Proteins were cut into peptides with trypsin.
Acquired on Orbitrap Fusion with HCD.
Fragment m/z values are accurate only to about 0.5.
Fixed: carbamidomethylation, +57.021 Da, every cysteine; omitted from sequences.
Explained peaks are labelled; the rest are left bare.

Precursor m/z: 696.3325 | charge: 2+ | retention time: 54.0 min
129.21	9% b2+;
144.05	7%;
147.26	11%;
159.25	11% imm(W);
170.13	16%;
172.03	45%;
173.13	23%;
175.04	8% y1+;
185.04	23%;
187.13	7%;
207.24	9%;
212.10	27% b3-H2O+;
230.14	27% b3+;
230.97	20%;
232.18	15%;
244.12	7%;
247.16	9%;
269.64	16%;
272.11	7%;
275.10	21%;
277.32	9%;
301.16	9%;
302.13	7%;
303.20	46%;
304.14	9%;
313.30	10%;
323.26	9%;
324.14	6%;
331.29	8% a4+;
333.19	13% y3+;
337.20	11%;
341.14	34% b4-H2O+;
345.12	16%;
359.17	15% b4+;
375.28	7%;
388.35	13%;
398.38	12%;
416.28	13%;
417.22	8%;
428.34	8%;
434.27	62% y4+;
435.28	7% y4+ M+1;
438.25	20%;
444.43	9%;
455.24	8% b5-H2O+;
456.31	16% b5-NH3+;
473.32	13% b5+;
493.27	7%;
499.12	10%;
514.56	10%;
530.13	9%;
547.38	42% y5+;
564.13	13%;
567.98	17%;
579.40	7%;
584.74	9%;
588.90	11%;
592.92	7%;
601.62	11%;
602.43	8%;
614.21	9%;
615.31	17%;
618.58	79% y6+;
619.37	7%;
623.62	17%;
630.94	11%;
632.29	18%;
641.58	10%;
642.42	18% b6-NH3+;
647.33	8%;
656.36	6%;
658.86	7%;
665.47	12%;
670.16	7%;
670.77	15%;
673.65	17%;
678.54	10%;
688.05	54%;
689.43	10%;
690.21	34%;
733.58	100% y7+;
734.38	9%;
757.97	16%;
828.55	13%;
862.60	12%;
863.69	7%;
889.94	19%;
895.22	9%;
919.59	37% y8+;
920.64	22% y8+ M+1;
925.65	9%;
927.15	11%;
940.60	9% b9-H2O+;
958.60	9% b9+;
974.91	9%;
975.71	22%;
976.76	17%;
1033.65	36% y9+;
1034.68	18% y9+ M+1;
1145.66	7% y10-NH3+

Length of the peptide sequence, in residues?
Peptide length = 13 residues.

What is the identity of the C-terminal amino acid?
R, that is, arginine.

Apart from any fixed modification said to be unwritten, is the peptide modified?
No, there is none to report.

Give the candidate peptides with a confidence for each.
GATENWDALTTGR
Match confidence: very high, 99%